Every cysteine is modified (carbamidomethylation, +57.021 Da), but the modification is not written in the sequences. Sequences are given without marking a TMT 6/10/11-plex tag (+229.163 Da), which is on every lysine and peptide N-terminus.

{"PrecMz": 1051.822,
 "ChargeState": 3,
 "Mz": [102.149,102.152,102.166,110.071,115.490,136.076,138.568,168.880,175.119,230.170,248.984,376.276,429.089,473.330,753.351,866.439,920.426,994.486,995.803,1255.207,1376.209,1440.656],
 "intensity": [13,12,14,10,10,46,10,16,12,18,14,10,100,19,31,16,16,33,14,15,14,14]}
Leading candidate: EAYCLQYSNNLQEDIYSETSGHFR (0.90)
Formula: C134[13C]4H202N35[15N]O47S
Theoretical neutral mass: 3152.4348 Da
Backbone bonds with an ion: 6 of 23
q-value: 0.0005
Order not fixed by the main ion series: E1-C4, Y7-Q12, E13-Y16, S17-F23
Peak labels:
175.119  y1
920.426  y8
1440.656  y12
753.351  b4
866.439  b5
994.486  b6
110.071  imm(H)
136.076  imm(Y)
230.170  tag ion

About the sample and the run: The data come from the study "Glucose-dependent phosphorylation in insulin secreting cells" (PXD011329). Taxonomy: Rattus norvegicus. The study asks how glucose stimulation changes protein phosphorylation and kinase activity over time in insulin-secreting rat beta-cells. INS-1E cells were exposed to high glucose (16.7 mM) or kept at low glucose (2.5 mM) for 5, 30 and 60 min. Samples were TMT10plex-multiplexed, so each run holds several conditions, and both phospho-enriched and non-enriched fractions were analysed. Sample details: strain: INS-1E; material: cell lysate; medium: Krebs-Ringer bicarbonate HEPES buffer; extract: TiO2 phosphopeptide-enriched; multiplexed conditions: high glucose 16.7 mM and low glucose 2.5 mM at 5, 30 and 60 min. The peptides come from proteins digested with trypsin. Instrument: LTQ Orbitrap Elite.